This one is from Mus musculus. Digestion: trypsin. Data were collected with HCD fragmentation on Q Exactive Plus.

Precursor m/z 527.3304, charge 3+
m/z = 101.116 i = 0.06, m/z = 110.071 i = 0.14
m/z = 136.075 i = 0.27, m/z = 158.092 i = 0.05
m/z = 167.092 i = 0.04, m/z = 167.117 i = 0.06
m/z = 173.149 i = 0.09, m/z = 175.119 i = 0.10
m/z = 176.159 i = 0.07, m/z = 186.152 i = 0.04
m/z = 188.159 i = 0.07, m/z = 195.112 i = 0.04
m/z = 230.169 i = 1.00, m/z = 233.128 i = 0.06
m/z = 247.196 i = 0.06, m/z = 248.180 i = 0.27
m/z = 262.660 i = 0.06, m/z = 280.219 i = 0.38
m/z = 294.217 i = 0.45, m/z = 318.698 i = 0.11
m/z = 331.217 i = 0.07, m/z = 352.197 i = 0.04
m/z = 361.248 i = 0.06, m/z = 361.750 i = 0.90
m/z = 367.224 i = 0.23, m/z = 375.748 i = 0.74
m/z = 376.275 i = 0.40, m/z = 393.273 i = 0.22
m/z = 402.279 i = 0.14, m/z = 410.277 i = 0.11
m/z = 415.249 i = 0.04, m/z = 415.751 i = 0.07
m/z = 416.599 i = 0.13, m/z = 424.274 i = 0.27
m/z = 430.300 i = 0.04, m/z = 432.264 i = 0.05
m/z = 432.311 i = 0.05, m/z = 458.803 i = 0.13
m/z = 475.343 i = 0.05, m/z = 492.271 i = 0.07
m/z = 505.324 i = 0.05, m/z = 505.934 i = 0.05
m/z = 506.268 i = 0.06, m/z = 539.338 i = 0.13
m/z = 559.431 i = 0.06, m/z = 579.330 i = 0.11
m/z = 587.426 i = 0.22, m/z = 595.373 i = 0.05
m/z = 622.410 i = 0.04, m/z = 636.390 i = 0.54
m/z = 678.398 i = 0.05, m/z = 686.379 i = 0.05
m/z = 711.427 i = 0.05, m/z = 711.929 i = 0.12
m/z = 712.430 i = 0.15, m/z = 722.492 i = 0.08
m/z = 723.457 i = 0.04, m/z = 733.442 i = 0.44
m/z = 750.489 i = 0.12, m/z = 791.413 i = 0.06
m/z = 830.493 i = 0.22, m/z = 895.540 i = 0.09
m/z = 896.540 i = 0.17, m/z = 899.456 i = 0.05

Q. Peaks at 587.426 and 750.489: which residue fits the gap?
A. The peaks are 163.063 apart, matching tyrosine (Y) with residue mass 163.063.

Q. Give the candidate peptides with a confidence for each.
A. (tmt)-K(tmt)YPPPYK(tmt)
Reliability: 99%
Not ruled out: nothing close

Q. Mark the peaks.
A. 136.075 Imm-Y; 167.117 internal PP-CO; 195.112 internal PP; 230.169 intact tag; 294.217 b1++; 318.698 y3++; 367.224 y4++; 375.748 b2++; 376.275 y1+; 415.751 y5++; 424.274 b3++; 539.338 y2+; 559.431 a1+; 587.426 b1+; 636.390 y3+; 722.492 a2+; 733.442 y4+; 750.489 b2+; 830.493 y5+